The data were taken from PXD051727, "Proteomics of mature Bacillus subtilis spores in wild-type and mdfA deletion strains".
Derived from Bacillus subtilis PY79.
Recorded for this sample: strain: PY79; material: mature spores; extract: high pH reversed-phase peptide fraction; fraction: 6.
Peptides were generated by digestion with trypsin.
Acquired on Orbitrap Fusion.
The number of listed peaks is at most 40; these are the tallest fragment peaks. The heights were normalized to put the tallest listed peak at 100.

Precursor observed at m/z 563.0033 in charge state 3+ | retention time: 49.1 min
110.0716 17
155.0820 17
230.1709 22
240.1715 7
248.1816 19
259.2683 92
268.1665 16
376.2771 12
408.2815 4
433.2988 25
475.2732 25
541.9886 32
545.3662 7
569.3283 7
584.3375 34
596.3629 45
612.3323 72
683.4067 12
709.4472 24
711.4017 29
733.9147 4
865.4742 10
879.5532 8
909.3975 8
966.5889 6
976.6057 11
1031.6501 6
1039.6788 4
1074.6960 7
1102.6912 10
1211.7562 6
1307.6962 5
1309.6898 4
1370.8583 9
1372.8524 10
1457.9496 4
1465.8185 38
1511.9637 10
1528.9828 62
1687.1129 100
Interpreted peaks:
110.0716  immonium H
230.1709  intact tag
268.1665  internal PGI
376.2771  y1
433.2988  y2
475.2732  b3
584.3375  a4
596.3629  y3
612.3323  b4
683.4067  a5
709.4472  y4
711.4017  b5
865.4742  b7
879.5532  y6
976.6057  y7
Proposed peptides:
#1 [TMT6plex]-TSGHVPGIIYGK[TMT6plex], probability 99%
Modifications: a TMT 6/10/11-plex tag on the N-terminus and a TMT 6/10/11-plex tag on K12; Calculated mass: 1685.9870 Da; Cleavages seen: 9 of 11; Neutral mass: 1685.988 Da; Order not shown by the fragments: T1-G3